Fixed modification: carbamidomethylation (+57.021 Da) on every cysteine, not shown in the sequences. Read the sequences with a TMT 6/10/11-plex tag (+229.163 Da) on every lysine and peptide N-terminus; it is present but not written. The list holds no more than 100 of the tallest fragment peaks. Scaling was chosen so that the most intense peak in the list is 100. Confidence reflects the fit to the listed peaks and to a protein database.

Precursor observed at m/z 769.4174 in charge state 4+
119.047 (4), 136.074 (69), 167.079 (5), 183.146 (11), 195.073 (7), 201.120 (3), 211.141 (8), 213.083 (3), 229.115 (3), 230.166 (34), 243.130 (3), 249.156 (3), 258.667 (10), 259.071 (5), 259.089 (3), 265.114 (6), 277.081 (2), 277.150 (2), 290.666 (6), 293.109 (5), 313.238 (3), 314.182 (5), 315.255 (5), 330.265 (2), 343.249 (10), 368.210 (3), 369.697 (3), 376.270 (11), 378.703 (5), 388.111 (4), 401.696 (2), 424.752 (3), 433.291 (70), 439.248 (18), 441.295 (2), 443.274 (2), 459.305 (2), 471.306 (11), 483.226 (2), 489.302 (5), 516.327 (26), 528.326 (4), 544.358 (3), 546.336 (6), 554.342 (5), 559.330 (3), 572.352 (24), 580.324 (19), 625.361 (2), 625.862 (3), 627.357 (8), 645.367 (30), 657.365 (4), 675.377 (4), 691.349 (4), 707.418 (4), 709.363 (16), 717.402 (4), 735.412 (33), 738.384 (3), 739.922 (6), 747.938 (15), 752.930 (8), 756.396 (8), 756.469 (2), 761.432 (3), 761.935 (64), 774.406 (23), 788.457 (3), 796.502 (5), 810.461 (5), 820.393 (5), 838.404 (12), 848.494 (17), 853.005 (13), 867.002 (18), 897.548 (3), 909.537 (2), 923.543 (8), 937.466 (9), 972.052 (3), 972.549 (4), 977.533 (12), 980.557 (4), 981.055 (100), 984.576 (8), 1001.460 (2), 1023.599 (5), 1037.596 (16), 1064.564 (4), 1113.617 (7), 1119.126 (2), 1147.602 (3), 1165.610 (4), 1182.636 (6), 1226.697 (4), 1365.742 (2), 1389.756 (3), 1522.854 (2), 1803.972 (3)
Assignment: IQTYLESTKPIIDLYEEM[+15.9949]GK
Confidence in the match: 99%
Other contenders: none
Elemental formula: C131[13C]12H231N26[15N]3O42S
Precursor mass error: -15.0 ppm
Intensity explained: 82%
Bond coverage: 19 of 19
Protein: UMP-CMP kinase (Cmpk1, Q9DBP5)
Taxon: Mus musculus
Precursor neutral mass: 3073.640 Da
What each peak is:
* 981.06 = b13 2+
* 433.29 = y2
* 136.07 = immonium Y
* 761.94 = b9 2+
* 230.17 = cleaved tag
* 735.41 = b4
* 645.37 = y4-CH4SO
* 516.33 = y3-CH4SO
* 572.35 = b3
* 774.41 = y5-CH4SO
* 580.32 = y3
* 439.25 = PIID internal
* 867.00 = b11 2+
* 848.49 = b5
* 709.36 = y4
* 1037.60 = b14 2+
* 838.40 = y5
* 977.53 = b6
* 183.15 = PI-CO internal
* 376.27 = y1
* 471.31 = b2
* 258.67 = y3-CH4SO 2+
* 343.25 = b1
* 937.47 = y6-CH4SO
* 211.14 = PI internal
* 752.93 = b9-H2O 2+
* 923.54 = b12 2+
* 290.67 = y3 2+
* 265.11 = TY internal
* 546.34 = STK internal
* 293.11 = YE internal
* 810.46 = b10 2+
* 554.34 = b3-H2O
* 259.07 = EM[+15.9949]-H2O internal
* 315.26 = a1
* 820.39 = y5-H2O
* 1064.56 = b7
* 707.42 = a4
* 972.55 = b13-NH3 2+
* 1165.61 = b8
* 675.38 = ESTK internal
* 691.35 = y4-H2O
* 528.33 = STK-H2O internal
* 717.40 = b4-H2O
* 201.12 = ID-CO internal
* 243.13 = LE internal
* 249.16 = YL-CO internal
* 972.05 = b13-H2O 2+
* 229.12 = ID internal
* 259.09 = EE internal
* 1147.60 = b8-H2O
* 544.36 = a3
* 277.08 = EM[+15.9949] internal
* 441.30 = TK-H2O internal
* 1119.13 = b15 2+
* 1001.46 = y6
* 459.31 = TK internal
* 1522.85 = b9
* 277.15 = YL internal

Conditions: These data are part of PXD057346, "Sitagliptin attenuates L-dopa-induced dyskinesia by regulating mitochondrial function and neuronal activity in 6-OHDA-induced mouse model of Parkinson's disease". The sample comes from Mus musculus. Sample conditions: run type: fraction series; material: striatum; mixed conditions: vehicle + L-dopa and sitagliptin + L-dopa; fraction: fraction 11. Protease used: trypsin. Instrument: Orbitrap Exploris 240 (fragmentation by HCD).